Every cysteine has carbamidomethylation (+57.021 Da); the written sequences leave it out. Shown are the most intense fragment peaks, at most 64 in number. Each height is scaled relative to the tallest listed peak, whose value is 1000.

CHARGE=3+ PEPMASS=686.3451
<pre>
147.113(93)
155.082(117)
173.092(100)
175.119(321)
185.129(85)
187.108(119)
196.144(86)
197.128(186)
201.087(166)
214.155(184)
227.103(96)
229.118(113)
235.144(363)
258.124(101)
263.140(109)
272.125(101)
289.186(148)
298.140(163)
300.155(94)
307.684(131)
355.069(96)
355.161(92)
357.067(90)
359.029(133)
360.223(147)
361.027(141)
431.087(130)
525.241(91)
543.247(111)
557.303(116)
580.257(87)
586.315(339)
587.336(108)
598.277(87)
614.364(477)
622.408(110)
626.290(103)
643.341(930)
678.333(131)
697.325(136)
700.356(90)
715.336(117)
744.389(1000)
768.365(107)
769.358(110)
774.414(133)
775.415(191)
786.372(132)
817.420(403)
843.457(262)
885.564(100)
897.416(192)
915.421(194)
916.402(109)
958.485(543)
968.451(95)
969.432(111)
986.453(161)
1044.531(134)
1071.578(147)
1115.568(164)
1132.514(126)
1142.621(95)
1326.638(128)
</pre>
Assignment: ATQGNATAAEALDVTGPEAAAK (prob. 99%)
Mods: none | Molecular formula: C85H141N25O34 | Monoisotopic mass: 2056.0073 Da | Error: +3.0 ppm | Explained intensity: 57% | Protein match: GH26 domain-containing protein (FRAAL5891, Q0RDF3) | Protein positions: 181-202 | Taxon: Frankia alni
Fragment matches:
mz,ion
147.11,y1
155.08,b2-H2O
173.09,b2
185.13,int. AL
201.09,int. AE
227.10,int. PE
229.12,int. LD
272.13,int. AAE
289.19,y3
298.14,int. PEA
300.16,int. ALD
355.16,int. GPEA
360.22,y4
525.24,b6-H2O
543.25,b6
586.32,y6
626.29,b7-H2O
643.34,y7
697.33,b8-H2O
715.34,b8
744.39,y8
768.37,b9-H2O
769.36,b9-NH3
786.37,b9
843.46,y9
897.42,b10-H2O
915.42,b10
958.49,y10
968.45,b11-H2O
969.43,b11-NH3
986.45,b11
1071.58,y11
1142.62,y12

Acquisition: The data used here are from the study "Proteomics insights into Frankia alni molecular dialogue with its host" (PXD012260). This one is from Frankia alni ACN14a. The sample: strain: ACN14a. Cleavage enzyme: trypsin. The spectra were recorded on Q Exactive.